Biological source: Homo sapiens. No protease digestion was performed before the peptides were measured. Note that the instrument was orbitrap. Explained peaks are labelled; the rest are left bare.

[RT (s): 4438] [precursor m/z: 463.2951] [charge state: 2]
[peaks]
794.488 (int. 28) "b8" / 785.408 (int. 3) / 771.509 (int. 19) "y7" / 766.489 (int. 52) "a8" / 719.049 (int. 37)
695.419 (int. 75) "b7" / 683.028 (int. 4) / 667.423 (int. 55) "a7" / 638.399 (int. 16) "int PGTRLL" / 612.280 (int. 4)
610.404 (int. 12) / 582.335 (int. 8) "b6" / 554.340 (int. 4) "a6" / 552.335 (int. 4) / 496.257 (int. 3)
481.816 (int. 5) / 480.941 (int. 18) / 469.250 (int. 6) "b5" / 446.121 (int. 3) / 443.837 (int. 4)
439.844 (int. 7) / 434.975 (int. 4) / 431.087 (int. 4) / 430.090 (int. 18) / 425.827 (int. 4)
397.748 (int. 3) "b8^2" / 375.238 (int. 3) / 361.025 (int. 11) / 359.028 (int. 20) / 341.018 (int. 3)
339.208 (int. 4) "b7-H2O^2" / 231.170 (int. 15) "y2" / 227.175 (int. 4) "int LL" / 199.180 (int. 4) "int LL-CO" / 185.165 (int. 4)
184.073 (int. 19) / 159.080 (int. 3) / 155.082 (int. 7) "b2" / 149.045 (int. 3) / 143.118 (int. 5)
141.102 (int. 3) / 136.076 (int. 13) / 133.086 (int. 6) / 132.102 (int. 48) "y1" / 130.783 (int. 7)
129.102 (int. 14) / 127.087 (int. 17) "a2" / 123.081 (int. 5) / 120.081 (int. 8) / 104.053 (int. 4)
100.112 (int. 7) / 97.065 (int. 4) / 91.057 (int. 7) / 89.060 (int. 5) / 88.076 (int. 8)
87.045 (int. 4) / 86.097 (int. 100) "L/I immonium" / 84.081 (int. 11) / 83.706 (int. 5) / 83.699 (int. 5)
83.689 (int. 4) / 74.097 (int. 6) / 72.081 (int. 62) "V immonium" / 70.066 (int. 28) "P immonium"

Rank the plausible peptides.
GPGTRLLVL
Reliability: 0.99

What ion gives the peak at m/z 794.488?
The peak at m/z 794.488 comes from b8, that is, the first 8 residues (GPGTRLLV), charge 1+.

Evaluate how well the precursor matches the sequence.
The deviation from the calculated m/z of 463.2951 is 0.0 ppm.

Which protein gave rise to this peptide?
T cell receptor beta joining 2-5 (TRBJ2-5, A0A0A0MTA4), residues 7 to 15.

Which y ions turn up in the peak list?
y1, y2 and y7.